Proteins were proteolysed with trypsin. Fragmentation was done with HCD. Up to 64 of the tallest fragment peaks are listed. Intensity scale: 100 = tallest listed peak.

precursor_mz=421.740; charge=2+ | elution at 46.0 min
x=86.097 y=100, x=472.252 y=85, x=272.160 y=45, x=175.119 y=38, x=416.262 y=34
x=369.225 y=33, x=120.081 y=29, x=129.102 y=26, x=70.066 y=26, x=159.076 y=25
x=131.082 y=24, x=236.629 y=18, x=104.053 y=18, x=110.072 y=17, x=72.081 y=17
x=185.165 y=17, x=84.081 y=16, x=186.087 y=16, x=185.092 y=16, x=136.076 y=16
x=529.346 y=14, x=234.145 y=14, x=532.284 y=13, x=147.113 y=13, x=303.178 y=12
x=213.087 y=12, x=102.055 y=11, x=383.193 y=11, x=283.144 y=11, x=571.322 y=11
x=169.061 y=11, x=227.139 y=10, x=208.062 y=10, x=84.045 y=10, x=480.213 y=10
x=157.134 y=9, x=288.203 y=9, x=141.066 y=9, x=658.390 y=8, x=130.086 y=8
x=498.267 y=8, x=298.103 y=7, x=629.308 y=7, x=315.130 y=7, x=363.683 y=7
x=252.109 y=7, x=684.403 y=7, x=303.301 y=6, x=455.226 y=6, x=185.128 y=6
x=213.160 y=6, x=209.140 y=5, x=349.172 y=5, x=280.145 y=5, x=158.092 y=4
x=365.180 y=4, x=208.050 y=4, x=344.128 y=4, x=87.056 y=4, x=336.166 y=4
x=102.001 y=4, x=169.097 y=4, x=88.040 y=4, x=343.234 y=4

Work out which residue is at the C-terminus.
It is arginine (R).

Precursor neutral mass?
841.465 Da, obtained as 2 × (m/z − 1.00728).

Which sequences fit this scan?
#1 SALVPAER | 0.85

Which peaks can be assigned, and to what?
70.066 imm P; 72.081 imm V; 84.045 imm E-H2O; 86.097 imm L/I; 102.055 imm E; 131.082 a2+; 141.066 b2-H2O+; 157.134 int. AL-CO; 158.092 y1-NH3+; 159.076 b2+; 169.097 int. PA; 175.119 y1+; 185.128 int. AL; 185.165 int. LV-CO; 213.160 int. LV; 236.629 y4++; 272.160 b3+; 455.226 y4-NH3+; 472.252 y4+; 571.322 y5+; 684.403 y6+

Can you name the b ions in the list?
b2 and b3.